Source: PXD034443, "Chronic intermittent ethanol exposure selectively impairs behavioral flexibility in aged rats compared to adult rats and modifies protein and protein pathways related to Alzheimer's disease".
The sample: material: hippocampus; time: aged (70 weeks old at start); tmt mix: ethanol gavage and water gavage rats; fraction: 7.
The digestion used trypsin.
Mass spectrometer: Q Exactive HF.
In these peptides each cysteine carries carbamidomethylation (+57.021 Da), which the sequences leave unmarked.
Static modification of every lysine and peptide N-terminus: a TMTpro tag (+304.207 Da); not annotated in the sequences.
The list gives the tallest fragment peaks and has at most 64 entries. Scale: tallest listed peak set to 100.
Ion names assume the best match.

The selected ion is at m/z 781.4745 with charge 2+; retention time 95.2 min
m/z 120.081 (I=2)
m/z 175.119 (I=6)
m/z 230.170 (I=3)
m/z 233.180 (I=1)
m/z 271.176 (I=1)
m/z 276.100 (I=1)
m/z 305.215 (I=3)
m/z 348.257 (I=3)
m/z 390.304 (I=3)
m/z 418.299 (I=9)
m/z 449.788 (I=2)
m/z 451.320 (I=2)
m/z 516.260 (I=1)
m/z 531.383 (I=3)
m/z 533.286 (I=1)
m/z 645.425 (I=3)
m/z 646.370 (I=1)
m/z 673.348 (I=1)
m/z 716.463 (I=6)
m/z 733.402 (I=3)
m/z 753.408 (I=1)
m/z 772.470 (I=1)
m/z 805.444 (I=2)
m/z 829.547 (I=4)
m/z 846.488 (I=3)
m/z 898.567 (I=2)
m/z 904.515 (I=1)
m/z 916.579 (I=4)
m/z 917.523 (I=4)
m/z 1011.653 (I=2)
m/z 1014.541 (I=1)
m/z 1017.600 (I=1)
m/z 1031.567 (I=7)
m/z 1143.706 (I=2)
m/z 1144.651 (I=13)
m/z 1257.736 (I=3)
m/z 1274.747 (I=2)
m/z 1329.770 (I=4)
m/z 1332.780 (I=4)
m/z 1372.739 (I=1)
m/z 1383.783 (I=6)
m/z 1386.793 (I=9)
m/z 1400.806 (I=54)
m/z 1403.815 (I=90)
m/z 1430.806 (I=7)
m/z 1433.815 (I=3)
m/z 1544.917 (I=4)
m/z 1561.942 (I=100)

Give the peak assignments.
175.119: y1 +R
533.286: y4 +NMI
646.370: y5 +L
733.402: y6 +S
846.488: y7 +L
917.523: y8 +A
1031.567: y9 +N
1144.651: y10 +L
418.299: b1 +L
531.383: b2 +L
645.425: b3 +N
716.463: b4 +A
829.547: b5 +L
916.579: b6 +S
1143.706: b8 +LN
1274.747: b9 +M
271.176: y2-NH3
516.260: y4-NH3
1014.541: y9-NH3
898.567: b6-H2O
1011.653: b7-H2O
390.304: a1
772.470: p-H2O^2
1561.942: p
305.215: intact tag

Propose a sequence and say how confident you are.
LLNALSLNMIR, near certain

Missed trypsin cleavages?
No missed cleavages.

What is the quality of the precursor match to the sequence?
The error is -0.1 ppm, given a calculated m/z of 781.4746.